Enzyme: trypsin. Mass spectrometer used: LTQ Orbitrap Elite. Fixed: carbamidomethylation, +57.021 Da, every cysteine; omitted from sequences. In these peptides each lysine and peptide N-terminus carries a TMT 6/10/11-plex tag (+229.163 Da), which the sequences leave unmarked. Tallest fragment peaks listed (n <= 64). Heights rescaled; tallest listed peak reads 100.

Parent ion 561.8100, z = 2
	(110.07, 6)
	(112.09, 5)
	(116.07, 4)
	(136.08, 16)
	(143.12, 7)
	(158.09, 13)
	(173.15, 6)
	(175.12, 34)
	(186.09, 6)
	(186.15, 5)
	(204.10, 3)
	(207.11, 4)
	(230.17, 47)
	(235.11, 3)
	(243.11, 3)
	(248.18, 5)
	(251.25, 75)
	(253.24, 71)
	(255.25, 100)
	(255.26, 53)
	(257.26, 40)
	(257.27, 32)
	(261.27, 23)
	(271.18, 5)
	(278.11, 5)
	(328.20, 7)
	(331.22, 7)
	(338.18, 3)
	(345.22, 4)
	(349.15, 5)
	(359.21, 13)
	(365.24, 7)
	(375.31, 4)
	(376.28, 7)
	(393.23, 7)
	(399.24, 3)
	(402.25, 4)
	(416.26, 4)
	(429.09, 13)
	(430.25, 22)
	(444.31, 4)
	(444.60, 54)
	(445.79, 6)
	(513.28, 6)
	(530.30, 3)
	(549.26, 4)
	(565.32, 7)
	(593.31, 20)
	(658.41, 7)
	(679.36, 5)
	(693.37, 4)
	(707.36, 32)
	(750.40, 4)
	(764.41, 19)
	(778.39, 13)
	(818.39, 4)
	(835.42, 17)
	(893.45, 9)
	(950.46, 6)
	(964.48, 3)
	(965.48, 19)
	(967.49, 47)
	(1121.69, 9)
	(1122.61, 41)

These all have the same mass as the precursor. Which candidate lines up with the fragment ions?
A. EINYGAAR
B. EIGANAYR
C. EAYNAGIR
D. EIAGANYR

C = EAYNAGIR.

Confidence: 99%
Ion assignments:
230.17 → intact tag
1122.61 → precursor
175.12 → y1
707.36 → b4
430.25 → b2
593.31 → b3
764.41 → y7
835.42 → b6
136.08 → Imm-Y
778.39 → b5
359.21 → b1
158.09 → y1-NH3
565.32 → a3
328.20 → y3-NH3
331.22 → a1
513.28 → y5-NH3
271.18 → y2-NH3
679.36 → a4
112.09 → Imm-R-NH3
349.15 → AYN internal
818.39 → b6-NH3
693.37 → y6
345.22 → y3
416.26 → y4
750.40 → a5
402.25 → a2
530.30 → y5
399.24 → y4-NH3
243.11 → NAG internal